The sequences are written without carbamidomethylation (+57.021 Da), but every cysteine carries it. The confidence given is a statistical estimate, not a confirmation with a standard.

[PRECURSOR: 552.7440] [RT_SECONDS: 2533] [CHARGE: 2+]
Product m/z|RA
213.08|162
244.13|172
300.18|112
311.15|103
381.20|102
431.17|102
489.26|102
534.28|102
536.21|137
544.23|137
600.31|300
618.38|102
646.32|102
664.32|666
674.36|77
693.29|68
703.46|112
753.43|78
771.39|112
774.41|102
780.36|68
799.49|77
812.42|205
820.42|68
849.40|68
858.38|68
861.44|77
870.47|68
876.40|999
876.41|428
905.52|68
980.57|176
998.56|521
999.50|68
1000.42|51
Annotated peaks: 664.32 (y5), 876.40 (y7 +PD), 600.31 (y5-CH4SO), 858.38 (y7-H2O), 544.23 (precursor-NH3^2)
Possible identities:
1. NNPDPWM(ox)SK [very likely]
Elemental formula: C47H69N13O16S
Theoretical neutral mass: 1103.4706 Da
Error: +2.6 ppm
Share of listed intensity explained: 36%
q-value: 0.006
Protein's organism: Xenopus laevis
Order not fixed by the main ion series: P3-D4, P5-K9

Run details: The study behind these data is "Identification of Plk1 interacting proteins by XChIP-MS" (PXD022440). Taxonomy: Xenopus laevis. Recorded for this sample: material: chromatin immunoprecipitate from sperm nuclei replicated in egg extract; extract: formaldehyde cross-linked chromatin immunoprecipitation, in-gel tryptic digest. The proteins underwent trypsin digestion. Source instrument: TripleTOF 4600.